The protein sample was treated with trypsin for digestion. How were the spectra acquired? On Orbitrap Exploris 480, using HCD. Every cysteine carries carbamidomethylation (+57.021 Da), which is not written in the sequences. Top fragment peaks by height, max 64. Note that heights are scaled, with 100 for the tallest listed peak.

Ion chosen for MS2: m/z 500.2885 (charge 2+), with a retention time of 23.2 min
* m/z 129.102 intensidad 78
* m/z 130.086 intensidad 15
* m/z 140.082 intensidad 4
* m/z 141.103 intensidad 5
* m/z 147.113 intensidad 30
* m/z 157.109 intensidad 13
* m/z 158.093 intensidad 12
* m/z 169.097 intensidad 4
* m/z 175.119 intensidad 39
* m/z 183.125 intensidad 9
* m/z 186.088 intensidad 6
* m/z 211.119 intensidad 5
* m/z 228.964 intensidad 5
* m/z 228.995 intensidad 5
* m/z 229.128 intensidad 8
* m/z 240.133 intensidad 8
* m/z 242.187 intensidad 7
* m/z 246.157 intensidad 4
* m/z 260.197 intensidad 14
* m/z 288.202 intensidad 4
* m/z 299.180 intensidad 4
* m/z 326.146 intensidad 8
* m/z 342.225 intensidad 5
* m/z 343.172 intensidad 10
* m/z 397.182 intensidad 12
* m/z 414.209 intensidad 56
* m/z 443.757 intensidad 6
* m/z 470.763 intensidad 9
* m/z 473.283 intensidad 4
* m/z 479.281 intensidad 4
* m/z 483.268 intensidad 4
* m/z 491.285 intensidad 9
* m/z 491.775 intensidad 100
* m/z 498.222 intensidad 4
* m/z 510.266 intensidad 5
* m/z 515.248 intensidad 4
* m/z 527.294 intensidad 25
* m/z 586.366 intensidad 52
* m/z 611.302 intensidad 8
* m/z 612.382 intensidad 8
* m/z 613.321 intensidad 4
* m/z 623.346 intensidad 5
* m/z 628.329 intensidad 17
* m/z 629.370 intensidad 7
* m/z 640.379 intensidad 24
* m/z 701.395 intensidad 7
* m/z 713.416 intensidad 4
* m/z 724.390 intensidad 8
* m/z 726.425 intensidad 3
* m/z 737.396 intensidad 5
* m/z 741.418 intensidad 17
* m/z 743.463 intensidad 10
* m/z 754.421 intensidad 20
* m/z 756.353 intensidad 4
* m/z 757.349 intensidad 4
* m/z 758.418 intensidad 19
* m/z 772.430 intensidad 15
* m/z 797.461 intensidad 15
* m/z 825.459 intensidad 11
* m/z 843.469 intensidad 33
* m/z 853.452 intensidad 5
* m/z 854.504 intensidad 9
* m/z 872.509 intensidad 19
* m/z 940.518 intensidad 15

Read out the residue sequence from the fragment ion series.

Precursor m/z 500.2885, charge 2+, neutral mass 998.562 Da.

The y series is read from the C-terminus and starts from water plus a proton (19.018):
y1 175.119: +156.101 = R
y2 246.157: +71.038 = A
y4 473.283: +227.126 = a gap that fits A + R, or L/I + N, or Q + V (order open)
y5 586.366: +113.083 = L/I
y6 701.395: +115.029 = D
y7 772.430: +71.035 = A
y8 843.469: +71.039 = A
Final y -> MH+: 156.10 = R

b fragments, read from the N-terminus, starting with one proton (1.007):
b 299.180: +298.173 = a gap, not read here
b 414.209: +115.029 = D
b 527.294: +113.085 = L/I
b 640.379: +113.085 = L/I
b 754.421: +114.042 = N
b 825.459: +71.038 = A
Remaining mass between the last b ion and MH+ - H2O: 156.10 = R

Peptide match RAADLLNAR; calc. mass 998.562 Da. Note that the steps do not separate L from I.

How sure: 99%
Marked peaks:
mz,ion
175.12,y1
246.16,y2
473.28,y4
586.37,y5
701.40,y6
772.43,y7
843.47,y8
299.18,b3
414.21,b4
527.29,b5
640.38,b6
754.42,b7
825.46,b8
157.11,y1-H2O
158.09,y1-NH3
229.13,y2-NH3
343.17,y3-NH3
211.12,b2-NH3
397.18,b4-NH3
510.27,b5-NH3
623.35,b6-NH3
737.40,b7-NH3
612.38,a6
726.43,a7
797.46,a8
491.29,precursor-H2O(2+)
491.78,precursor-NH3(2+)
186.09,int(NA)